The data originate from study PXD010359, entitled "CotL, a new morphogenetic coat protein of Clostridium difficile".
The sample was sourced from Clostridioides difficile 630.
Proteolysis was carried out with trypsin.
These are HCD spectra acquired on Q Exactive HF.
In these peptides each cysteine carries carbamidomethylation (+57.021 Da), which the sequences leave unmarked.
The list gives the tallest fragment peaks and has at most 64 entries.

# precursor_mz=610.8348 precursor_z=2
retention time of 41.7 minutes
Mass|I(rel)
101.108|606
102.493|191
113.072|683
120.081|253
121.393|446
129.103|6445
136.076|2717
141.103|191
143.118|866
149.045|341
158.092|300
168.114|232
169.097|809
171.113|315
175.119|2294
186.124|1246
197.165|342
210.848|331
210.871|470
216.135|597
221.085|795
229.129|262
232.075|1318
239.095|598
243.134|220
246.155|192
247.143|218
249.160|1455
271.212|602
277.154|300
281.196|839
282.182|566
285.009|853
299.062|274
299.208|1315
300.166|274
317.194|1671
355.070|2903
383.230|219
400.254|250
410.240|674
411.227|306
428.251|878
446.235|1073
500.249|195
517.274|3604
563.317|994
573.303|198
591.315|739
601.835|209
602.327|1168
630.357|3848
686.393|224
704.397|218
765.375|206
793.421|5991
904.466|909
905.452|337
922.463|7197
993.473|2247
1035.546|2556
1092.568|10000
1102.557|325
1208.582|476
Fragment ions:
y1 175.12
y2 246.16
y3 317.19
y4 446.24
y5 517.27
y6 630.36
y7 793.42
y8 922.46
y9 1035.55
y10 1092.57
b2 186.12
b3 299.21
b4 428.25
b5 591.32
b6 704.40
y1-17 158.09
y2-17 229.13
y3-17 300.17
y5-17 500.25
b2-18 168.11
b2-17 169.10
b3-18 281.20
b3-17 282.18
b4-18 410.24
b4-17 411.23
b5-18 573.30
b6-18 686.39
a1 101.11
a3 271.21
a4 400.25
a5 563.32
parent-18^2+ 601.84
parent-17^2+ 602.33
internal-GI-28 143.12
internal-GI 171.11
internal-IE 243.13
internal-YL-28 249.16
internal-YL 277.15
immonium Y 136.08
Leading candidate: KGIEYLAEAAR
Certainty: near certain, 99%
Other contenders: none
Modified residues: none | Formula: C54H89N15O17 | Precursor error: -0.9 ppm | Matched intensity: 72% | Backbone bonds with an ion: 10 of 10 | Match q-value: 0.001 | From protein: Uncharacterized protein (CD630_15810, Q186D6) | Location: 113-123 | Order taken from the database: none